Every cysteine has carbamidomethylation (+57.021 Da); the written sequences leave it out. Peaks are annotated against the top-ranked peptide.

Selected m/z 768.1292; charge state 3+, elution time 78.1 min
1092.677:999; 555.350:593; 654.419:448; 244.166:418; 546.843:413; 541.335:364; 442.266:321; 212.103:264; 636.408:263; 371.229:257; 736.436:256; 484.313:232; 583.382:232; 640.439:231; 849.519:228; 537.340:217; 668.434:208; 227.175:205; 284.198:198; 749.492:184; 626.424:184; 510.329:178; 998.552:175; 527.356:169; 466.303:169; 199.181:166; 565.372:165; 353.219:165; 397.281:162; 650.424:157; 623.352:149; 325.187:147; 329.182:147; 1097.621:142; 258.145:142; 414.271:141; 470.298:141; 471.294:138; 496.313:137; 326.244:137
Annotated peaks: y2 (244.166) | y6 (640.439) | y10 (1092.677) | y10^2 (546.843) | b2 (227.175) | b4 (371.229) | b5 (470.298) | b11 (998.552) | b12 (1097.621) | b4-18 (353.219) | a2 (199.181) | internal-LSG (258.145) | internal-AVL (284.198) | internal-LPN (325.187) | internal-VLL (326.244) | internal-AVLL (397.281) | internal-PNIQAV (623.352)
Ranking:
* LLSGVTIAQ(deam)GGVLPNIQAVLLPK (prob. 80%)
Neutral mass: 2301.366 Da

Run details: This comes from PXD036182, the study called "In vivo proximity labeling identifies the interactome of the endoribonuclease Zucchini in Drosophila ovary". The sample originates from Drosophila melanogaster. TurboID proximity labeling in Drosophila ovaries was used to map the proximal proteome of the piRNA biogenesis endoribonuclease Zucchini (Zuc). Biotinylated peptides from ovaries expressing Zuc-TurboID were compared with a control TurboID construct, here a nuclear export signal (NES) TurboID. Recorded for this sample: material: ovary; genotype: transgenic Zucchini-TurboID; treatment: bait: Zucchini-TurboID; extract: streptavidin-enriched biotinylated peptides. Digested with trypsin. Spectra were recorded on Orbitrap Eclipse using HCD fragmentation.